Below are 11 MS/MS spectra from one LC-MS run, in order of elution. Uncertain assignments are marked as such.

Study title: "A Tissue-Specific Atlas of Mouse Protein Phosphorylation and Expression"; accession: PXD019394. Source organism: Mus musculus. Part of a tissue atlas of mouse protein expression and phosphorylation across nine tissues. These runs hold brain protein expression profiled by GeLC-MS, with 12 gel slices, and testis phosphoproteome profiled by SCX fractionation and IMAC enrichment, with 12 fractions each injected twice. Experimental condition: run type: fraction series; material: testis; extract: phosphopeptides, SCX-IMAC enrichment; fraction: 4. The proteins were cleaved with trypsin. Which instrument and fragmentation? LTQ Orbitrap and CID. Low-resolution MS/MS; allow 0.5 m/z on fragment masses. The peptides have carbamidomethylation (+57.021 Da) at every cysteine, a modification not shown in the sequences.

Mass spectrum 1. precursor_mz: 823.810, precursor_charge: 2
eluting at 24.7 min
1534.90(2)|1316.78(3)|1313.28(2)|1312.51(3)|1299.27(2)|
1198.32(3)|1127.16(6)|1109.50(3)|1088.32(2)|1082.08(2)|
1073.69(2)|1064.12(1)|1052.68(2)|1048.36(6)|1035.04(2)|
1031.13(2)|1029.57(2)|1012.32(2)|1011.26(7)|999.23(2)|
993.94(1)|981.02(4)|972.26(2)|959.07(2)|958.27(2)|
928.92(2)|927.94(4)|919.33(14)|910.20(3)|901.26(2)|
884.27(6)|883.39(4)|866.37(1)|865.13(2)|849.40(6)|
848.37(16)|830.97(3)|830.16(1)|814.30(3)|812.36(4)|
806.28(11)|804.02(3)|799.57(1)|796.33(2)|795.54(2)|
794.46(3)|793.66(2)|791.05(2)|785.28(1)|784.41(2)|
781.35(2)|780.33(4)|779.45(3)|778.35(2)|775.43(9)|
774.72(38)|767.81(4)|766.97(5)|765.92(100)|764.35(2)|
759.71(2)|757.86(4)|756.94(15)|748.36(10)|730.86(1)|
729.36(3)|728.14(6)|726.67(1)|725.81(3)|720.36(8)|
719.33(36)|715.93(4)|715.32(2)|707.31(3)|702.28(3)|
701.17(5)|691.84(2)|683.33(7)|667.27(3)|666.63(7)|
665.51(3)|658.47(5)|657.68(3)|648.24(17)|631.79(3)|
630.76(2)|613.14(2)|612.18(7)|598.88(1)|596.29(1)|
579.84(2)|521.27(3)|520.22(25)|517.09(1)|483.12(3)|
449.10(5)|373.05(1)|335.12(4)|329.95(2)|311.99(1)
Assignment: TDS(+79.97)SQEAEAQANCR - uncertain; TDSS(+79.97)QEAEAQANCR - uncertain
Protein match: Exportin-5 (Xpo5, Q924C1)
Taxon: Mus musculus
Precursor neutral mass: 1645.605 Da
Annotated peaks (best match): {"y2": 335.12, "y3": 449.10, "y4": 520.22, "y5": 648.24, "y6": 719.33, "y7": 848.37, "y8": 919.33, "y9": 1048.36, "b6": 728.14, "b9": 999.23, "b11": 1198.32, "b12": 1312.51, "b4-H3PO4": 373.05, "b7-H3PO4": 701.17, "b8-H2O": 910.20, "b9-H3PO4": 901.26, "precursor-H3PO4++": 774.72, "y4 iso1": 521.27, "y6 iso1": 720.36, "y7 iso1": 849.40}

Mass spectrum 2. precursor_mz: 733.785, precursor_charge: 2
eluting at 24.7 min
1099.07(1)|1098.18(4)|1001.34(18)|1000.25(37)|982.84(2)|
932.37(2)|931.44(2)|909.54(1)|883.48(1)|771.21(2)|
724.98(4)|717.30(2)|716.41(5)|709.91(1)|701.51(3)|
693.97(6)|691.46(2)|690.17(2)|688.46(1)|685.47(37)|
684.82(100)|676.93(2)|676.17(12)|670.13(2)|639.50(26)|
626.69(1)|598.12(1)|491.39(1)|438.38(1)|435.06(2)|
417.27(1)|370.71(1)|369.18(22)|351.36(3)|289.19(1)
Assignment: (-17.03)-QSQCAGRCS(+79.97)PPR - probable
Protein match: Transcription factor Gibbin (Ahdc1, Q6PAL7)
Taxon: Mus musculus
Precursor neutral mass: 1465.555 Da
Annotated peaks: {"y3": 369.18, "b8": 931.44, "b9": 1098.18, "b9-H3PO4": 1000.25, "precursor-H3PO4++": 684.82, "precursor-H2O++": 724.98, "b9-H3PO4 iso1": 1001.34, "b9 iso1": 1099.07}

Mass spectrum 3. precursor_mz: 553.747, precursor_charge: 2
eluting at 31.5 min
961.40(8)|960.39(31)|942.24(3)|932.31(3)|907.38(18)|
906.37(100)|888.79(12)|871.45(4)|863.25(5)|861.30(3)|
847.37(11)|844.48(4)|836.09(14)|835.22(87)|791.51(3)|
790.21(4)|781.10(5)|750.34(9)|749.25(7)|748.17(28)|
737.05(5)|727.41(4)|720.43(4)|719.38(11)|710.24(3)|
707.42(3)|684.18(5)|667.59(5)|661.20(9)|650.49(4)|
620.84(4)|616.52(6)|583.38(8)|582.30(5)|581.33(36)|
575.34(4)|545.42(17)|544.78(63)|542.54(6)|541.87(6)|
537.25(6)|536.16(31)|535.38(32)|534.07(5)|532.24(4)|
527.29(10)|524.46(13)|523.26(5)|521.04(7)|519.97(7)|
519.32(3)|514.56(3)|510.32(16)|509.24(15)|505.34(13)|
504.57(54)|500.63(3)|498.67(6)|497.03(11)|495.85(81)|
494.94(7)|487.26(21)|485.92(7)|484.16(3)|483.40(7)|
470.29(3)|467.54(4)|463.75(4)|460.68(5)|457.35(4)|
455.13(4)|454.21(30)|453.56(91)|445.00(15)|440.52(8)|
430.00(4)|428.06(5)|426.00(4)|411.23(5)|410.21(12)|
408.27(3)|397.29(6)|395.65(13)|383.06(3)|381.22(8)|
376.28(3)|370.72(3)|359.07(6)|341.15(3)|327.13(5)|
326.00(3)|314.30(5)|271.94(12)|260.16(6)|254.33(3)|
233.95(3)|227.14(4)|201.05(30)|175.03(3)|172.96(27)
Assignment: SLASS(+79.97)PSHLQ - secure
Protein match: Zinc finger protein basonuclin-1 (Bnc1, O35914)
Taxon: Mus musculus
Precursor neutral mass: 1105.479 Da
Annotated peaks: {"y2": 260.16, "y3": 397.29, "y5": 581.33, "y6": 748.17, "y7": 835.22, "y8": 906.37, "y8++": 453.56, "y9++": 510.32, "b2": 201.05, "b3": 271.94, "b4": 359.07, "b7": 710.24, "b8": 847.37, "b9": 960.39, "b4-H2O": 341.15, "b5-H3PO4": 428.06, "a2": 172.96, "precursor-H3PO4++": 504.57, "precursor-H2O++": 544.78, "y5 iso1": 582.30, "y7 iso1": 836.09, "y8 iso1": 907.38, "b9 iso1": 961.40}

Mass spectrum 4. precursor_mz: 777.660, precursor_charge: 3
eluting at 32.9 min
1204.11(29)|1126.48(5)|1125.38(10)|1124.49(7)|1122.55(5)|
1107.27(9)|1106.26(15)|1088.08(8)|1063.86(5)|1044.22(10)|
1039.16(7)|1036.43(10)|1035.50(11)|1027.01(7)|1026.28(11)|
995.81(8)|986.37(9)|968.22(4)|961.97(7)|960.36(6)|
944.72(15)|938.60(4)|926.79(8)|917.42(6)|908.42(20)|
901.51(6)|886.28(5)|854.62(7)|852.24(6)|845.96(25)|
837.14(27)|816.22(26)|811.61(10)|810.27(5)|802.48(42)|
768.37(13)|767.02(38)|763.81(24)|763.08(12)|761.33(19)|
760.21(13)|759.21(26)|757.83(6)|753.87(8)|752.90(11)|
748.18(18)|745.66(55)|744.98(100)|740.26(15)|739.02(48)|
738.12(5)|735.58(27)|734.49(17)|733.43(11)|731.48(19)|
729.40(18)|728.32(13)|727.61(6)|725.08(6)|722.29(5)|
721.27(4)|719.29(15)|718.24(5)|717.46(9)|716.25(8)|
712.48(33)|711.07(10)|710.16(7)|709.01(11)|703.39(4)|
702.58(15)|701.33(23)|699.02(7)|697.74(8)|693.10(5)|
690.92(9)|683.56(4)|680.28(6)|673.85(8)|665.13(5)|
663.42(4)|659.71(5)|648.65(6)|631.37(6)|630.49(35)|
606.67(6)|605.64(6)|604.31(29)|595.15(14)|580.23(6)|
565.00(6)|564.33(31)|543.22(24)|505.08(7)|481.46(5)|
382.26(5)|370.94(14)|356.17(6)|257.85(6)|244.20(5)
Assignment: SS(+79.97)PKEEVAS(+79.97)EPEEAASPTTPK - favoured; S(+79.97)SPKEEVAS(+79.97)EPEEAASPTTPK - outside chance; SS(+79.97)PKEEVASEPEEAAS(+79.97)PTTPK - outside chance
Protein match: Nucleolar protein 56 (Nop56, Q9D6Z1)
Taxon: Mus musculus
Precursor neutral mass: 2329.958 Da
Annotated peaks (best match): {"y2": 244.20, "y5": 543.22, "y6": 630.49, "y7": 701.33, "y9": 901.51, "y11++": 564.33, "y13++": 712.48, "y20++": 1122.55, "b6": 738.12, "b7": 837.14, "b8": 908.42, "b14++": 816.22, "y13-H3PO4++": 663.42, "b4-H3PO4": 382.26, "b6-NH3": 721.27, "b8-H3PO4": 810.27, "b13-H3PO4++": 731.48, "b14-H3PO4++": 767.02, "b15-H3PO4++": 802.48, "b16-H3PO4++": 845.96, "b19-H2O++": 1035.50, "y14++ or y15-H3PO4++": 748.18, "b20-H3PO4++ or b19++": 1044.22, "precursor-H3PO4+++": 744.98, "y6 iso1": 631.37}

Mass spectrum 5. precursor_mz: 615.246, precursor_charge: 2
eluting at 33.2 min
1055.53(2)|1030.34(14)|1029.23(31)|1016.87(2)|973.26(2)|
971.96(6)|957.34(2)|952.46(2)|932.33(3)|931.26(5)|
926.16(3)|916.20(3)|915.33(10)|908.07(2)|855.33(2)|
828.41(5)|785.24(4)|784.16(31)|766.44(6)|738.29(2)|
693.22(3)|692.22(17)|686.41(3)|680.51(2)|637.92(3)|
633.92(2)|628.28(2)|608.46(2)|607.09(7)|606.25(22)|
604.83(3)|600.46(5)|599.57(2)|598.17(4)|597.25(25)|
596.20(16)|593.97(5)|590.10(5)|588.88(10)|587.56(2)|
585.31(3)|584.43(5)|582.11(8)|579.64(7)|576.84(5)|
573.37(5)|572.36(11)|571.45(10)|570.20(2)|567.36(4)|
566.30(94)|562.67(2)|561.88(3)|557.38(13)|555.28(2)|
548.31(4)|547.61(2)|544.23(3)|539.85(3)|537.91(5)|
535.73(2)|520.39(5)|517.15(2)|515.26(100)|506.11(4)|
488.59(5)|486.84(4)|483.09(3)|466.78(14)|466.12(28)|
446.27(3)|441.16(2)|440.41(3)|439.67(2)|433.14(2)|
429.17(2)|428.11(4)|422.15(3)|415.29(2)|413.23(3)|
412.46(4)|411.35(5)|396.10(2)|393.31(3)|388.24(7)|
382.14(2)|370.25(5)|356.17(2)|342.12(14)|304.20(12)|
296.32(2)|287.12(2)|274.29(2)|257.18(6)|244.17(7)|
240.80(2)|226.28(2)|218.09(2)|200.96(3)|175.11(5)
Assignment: SLGGMS(+79.97)PSEER - secure
Protein match: Unconventional myosin-IXa (Myo9a, Q8C170)
Taxon: Mus musculus
Precursor neutral mass: 1228.477 Da
Annotated peaks: {"y1": 175.11, "y2": 304.20, "y3": 433.14, "y6": 784.16, "y7": 915.33, "y9": 1029.23, "y10++": 571.45, "b2": 200.96, "b9": 926.16, "y9-H3PO4": 931.26, "y9-H3PO4++": 466.12, "b5-H2O": 428.11, "b7-H2O": 692.22, "b9-H3PO4": 828.41, "b10-H3PO4": 957.34, "y9++ or b6-H3PO4": 515.26, "precursor-H3PO4++": 566.30, "precursor-H2O++": 606.25, "b7-H2O iso1": 693.22, "y6 iso1": 785.24, "y7 iso1": 916.20, "y9-H3PO4 iso1": 932.33, "y9 iso1": 1030.34}

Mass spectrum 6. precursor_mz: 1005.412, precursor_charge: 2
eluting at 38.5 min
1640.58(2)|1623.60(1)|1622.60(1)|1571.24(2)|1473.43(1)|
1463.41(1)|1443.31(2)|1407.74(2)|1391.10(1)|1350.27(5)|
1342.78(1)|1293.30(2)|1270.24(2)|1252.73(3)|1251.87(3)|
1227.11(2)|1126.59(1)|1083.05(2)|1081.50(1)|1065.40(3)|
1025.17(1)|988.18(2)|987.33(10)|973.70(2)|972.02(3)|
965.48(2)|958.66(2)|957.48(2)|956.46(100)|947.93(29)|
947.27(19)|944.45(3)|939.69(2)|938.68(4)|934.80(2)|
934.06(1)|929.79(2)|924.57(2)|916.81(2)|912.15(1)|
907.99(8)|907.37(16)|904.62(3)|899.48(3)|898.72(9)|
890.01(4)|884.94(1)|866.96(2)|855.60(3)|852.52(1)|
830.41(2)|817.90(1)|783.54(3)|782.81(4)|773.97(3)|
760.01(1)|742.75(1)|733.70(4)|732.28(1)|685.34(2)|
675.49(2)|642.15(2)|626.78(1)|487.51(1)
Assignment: DSGSVTLGLDS(+79.97)DSEKS(+79.97)PR - favoured; DSGSVTLGLDSDS(+79.97)EKS(+79.97)PR - outside chance; DSGSVTLGLDS(+79.97)DS(+79.97)EKSPR - outside chance
Protein match: Testis expressed gene 16 (Tex16, F6Z198)
Taxon: Mus musculus
Precursor neutral mass: 2008.809 Da
Annotated peaks (best match): {"y7": 898.72, "y8": 1065.40, "y16++": 904.62, "y17++": 947.93, "y11-H3PO4": 1252.73, "y13-H2O++": 773.97, "y16-H3PO4++": 855.60, "b16-H3PO4": 1640.58, "precursor-H3PO4++": 956.46}

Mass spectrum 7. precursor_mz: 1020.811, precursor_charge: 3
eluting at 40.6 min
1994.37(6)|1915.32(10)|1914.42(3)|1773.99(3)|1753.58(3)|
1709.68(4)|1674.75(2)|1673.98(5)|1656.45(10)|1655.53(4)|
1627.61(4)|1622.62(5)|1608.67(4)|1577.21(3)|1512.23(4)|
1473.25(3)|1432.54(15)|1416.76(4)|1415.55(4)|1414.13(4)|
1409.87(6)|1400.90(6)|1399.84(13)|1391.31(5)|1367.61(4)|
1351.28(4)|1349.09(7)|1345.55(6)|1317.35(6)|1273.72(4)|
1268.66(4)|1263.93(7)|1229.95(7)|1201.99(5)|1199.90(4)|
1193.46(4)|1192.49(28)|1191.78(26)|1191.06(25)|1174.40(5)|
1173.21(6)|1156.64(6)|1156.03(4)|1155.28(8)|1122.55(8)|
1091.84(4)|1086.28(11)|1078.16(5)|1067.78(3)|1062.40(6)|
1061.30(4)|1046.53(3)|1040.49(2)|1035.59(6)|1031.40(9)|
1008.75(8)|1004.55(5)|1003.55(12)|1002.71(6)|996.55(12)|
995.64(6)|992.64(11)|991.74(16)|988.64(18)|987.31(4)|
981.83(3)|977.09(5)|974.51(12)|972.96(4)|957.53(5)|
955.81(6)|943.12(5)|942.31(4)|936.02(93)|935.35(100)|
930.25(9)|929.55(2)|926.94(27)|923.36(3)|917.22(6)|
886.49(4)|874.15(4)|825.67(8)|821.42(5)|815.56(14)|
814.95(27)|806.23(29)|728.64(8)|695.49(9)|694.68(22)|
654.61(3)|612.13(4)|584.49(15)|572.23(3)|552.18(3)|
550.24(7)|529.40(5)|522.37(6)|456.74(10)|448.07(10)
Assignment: TNLTSQSSATSLPGSPGSPGSPGS(+79.97)PGSPGSVPK - uncertain; TNLTSQSSATSLPGSPGSPGS(+79.97)PGSPGSPGSVPK - outside chance
Protein match: Serine/threonine-protein phosphatase 4 regulatory subunit 3A (Ppp4r3a, Q6P2K6)
Taxon: Mus musculus
Precursor neutral mass: 3059.411 Da
Annotated peaks (best match): {"y6": 584.49, "y8": 728.64, "y9": 825.67, "y15++": 694.68, "y18++": 814.95, "y21++": 935.35, "y24++": 1086.28, "b10": 991.74, "b12": 1191.78, "b18": 1673.98, "b21": 1915.32, "y10-H3PO4++": 448.07, "y14-NH3": 1273.72, "y18-H2O++": 806.23, "y22-H3PO4++": 943.12, "b10-NH3 or y10-H2O": 974.51, "precursor-H3PO4+++": 988.64}

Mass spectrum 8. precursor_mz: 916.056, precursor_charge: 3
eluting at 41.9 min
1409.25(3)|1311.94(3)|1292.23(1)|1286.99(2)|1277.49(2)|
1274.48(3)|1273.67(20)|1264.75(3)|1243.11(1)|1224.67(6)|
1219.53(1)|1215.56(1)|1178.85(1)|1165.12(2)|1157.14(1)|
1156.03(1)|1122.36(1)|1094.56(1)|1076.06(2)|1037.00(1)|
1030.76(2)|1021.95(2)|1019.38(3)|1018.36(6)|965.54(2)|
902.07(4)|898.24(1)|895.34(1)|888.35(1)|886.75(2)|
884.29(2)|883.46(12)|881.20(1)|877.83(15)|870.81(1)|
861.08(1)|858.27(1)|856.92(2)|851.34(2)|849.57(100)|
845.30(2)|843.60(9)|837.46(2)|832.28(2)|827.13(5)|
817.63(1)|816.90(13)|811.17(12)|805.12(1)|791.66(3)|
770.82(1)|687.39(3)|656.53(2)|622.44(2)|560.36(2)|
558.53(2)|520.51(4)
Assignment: TVPCSS(+79.97)PREAGDS(+79.97)PNSASVEAALQR - uncertain; TVPCS(+79.97)SPREAGDS(+79.97)PNSASVEAALQR - outside chance; TVPCSS(+79.97)PREAGDSPNS(+79.97)ASVEAALQR - outside chance
Protein match: Integrator complex assembly factor BRAT1 (Brat1, Q8C3R1)
Taxon: Mus musculus
Precursor neutral mass: 2745.146 Da
Annotated peaks (best match): {"y6": 687.39, "y15++": 791.66, "y16++": 827.13, "y19++": 1018.36, "y23++": 1273.67, "b16++": 902.07, "b19++": 1030.76, "y22-H2O+++": 811.17, "y23-H2O++": 1264.75, "y23-H2O+++": 843.60, "y23-H3PO4+++ or y22+++": 816.90, "y23+++ or b15-H2O++": 849.57, "precursor-H3PO4+++": 883.46}

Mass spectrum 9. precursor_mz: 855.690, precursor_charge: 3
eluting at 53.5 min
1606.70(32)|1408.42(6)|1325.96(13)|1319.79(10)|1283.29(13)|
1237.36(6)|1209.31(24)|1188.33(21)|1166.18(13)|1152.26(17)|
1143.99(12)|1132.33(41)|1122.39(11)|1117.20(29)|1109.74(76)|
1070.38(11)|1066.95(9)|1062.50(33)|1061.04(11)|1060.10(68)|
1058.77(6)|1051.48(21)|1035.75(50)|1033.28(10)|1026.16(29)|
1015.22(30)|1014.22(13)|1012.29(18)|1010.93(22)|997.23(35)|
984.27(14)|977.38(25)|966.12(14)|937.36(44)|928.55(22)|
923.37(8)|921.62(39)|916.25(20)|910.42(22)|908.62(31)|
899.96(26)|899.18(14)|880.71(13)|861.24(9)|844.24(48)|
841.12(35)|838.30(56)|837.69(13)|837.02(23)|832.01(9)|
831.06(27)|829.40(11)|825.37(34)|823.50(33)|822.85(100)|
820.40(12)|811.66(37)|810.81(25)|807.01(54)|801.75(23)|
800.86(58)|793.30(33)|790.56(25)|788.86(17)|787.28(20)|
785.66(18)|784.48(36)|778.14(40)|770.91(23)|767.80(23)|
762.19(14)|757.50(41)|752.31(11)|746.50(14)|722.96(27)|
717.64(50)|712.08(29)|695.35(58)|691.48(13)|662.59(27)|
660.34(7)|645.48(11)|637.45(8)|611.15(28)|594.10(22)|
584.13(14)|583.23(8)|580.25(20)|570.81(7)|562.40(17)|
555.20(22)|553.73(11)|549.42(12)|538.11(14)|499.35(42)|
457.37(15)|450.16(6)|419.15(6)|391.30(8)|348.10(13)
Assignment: SFLVFENKNS(+79.97)PNMS(+79.97)SNAFESR - favoured; SFLVFENKNS(+79.97)PNMSS(+79.97)NAFESR - outside chance
Protein match: G2/mitotic-specific cyclin-B3 (Ccnb3, Q810T2)
Taxon: Mus musculus
Precursor neutral mass: 2564.048 Da
Annotated peaks (best match): {"y3": 391.30, "y4": 538.11, "y8": 977.38, "y11++": 660.34, "y13++": 800.86, "y17++": 1060.10, "y18++": 1109.74, "y19++": 1166.18, "b3": 348.10, "y17-H3PO4++": 1010.93, "y19-H3PO4++": 1117.20, "b7-NH3": 820.40, "b14-H3PO4++": 829.40, "y15++ or b15++": 921.62, "precursor-H3PO4+++": 822.85}

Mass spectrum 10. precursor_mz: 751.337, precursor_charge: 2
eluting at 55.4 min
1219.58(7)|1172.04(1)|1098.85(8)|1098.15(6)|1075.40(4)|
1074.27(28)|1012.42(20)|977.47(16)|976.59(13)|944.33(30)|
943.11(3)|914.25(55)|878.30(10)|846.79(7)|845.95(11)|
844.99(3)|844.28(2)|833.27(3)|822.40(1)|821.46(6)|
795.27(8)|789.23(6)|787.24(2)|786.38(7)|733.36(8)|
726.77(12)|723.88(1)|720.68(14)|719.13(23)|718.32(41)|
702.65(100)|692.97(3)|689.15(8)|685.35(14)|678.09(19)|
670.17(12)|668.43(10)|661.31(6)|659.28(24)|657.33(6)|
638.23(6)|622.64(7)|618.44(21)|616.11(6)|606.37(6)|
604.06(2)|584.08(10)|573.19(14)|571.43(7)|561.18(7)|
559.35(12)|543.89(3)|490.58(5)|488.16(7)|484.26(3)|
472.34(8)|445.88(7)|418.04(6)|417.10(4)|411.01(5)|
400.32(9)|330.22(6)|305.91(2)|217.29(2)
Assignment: ALGWMGS(+79.97)TGAALMR - probable; ALGWMGST(+79.97)GAALMR - outside chance
Precursor neutral mass: 1500.659 Da
Annotated peaks (best match): {"y5": 561.18, "y6": 618.44, "y10": 1074.27, "y12++": 659.28, "b5": 559.35, "b6": 616.11, "b10": 1012.42, "y10-H3PO4": 976.59, "y12-H3PO4": 1219.58, "b7-H3PO4": 685.35, "b8-H3PO4": 786.38, "b10-H3PO4": 914.25, "a4": 400.32, "y4-H2O or y9++": 472.34, "precursor-H3PO4++": 702.65, "b8-H3PO4 iso1": 787.24, "y10 iso1": 1075.40}

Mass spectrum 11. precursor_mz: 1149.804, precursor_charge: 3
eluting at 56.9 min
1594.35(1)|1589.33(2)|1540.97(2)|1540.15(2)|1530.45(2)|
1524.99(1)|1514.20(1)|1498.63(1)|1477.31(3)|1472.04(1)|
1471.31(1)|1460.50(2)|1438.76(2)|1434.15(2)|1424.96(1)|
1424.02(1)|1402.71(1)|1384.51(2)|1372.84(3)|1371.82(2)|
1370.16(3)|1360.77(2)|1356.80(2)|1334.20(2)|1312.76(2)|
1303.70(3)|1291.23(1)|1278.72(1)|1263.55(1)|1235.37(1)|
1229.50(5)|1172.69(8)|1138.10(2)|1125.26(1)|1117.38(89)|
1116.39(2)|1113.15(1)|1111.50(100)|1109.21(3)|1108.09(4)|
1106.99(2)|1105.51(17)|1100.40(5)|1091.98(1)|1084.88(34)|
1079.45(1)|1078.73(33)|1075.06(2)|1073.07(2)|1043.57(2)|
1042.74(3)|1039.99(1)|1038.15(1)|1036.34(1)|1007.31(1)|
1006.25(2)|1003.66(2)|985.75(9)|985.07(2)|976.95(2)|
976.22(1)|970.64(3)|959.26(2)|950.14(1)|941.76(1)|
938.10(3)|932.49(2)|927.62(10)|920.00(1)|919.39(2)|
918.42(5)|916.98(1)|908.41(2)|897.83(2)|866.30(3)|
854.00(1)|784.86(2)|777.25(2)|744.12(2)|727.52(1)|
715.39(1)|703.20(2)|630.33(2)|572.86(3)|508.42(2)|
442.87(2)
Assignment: (-17.03)-QLS(+79.97)ESESS(+79.97)LEMDDERYFNEMSAQGLRPR - uncertain; (-17.03)-QLSES(+79.97)ESS(+79.97)LEMDDERYFNEMSAQGLRPR - outside chance; (-17.03)-QLSESES(+79.97)S(+79.97)LEMDDERYFNEMSAQGLRPR - outside chance; (-17.03)-QLS(+79.97)ESES(+79.97)SLEMDDERYFNEMSAQGLRPR - outside chance
Precursor neutral mass: 3446.390 Da
Annotated peaks (best match): {"y9++": 508.42, "y10++": 572.86, "y15++": 927.62, "y16++": 985.07, "y18++": 1108.09, "y19++": 1172.69, "y15-H2O++": 918.42, "y21-H2O++": 1303.70, "precursor-H3PO4+++": 1117.38}